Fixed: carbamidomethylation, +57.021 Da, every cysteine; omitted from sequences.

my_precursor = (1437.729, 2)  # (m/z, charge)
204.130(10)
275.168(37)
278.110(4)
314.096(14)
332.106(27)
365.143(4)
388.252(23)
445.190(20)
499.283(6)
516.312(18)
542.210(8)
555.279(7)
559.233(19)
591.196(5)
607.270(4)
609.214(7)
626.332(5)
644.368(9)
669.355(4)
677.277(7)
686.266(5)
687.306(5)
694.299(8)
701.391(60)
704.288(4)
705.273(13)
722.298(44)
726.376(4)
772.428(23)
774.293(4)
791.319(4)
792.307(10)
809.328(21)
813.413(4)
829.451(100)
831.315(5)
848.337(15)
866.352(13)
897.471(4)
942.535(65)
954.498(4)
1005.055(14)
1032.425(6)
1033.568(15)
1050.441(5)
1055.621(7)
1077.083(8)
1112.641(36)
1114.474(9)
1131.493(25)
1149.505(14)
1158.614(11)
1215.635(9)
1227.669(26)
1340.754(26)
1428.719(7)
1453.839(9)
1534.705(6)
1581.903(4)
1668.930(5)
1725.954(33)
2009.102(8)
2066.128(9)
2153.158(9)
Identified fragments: 275.17 [y3]; 314.10 [b3-H2O]; 332.11 [b3]; 365.14 [NYS internal]; 388.25 [y4]; 445.19 [b4]; 499.28 [y5-NH3]; 516.31 [y5]; 542.21 [b5-NH3]; 559.23 [b5]; 644.37 [y6]; 694.30 [a6]; 701.39 [y7]; 704.29 [b6-H2O]; 705.27 [b6-NH3]; 722.30 [b6]; 772.43 [y8]; 791.32 [b7-H2O]; 792.31 [b7-NH3]; 809.33 [b7]; 829.45 [y9]; 848.34 [b8-H2O]; 866.35 [b8]; 942.54 [y10]; 1005.06 [y21 2+]; 1032.43 [b10-H2O]; 1033.57 [y22 2+]; 1050.44 [b10]; 1055.62 [y11]; 1077.08 [y23 2+]; 1112.64 [y12]; 1131.49 [b11-H2O]; 1149.51 [b11]; 1158.61 [y24 2+]; 1215.64 [y25 2+]; 1227.67 [y13]; 1340.75 [y14]; 1428.72 [p-H2O 2+]; 1453.84 [y15]; 1534.71 [b15]; 1581.90 [y16]; 1668.93 [y17]; 1725.95 [y18]; 2009.10 [y21]; 2066.13 [y22]; 2153.16 [y23]
Best hit: DSEINYSGPSVGSQILDGILGAGQQIAGK, probability 99%
Elemental formula: C123H200N34O45; Matched intensity: 90%; Bond coverage: 23 of 28; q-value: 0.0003; From protein: Internal virion protein (gp36, A9J7C3)

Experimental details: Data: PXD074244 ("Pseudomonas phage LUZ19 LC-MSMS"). The sample under study is from Pseudomonas phage LUZ19. The protease here was trypsin. Spectrometer: impact II.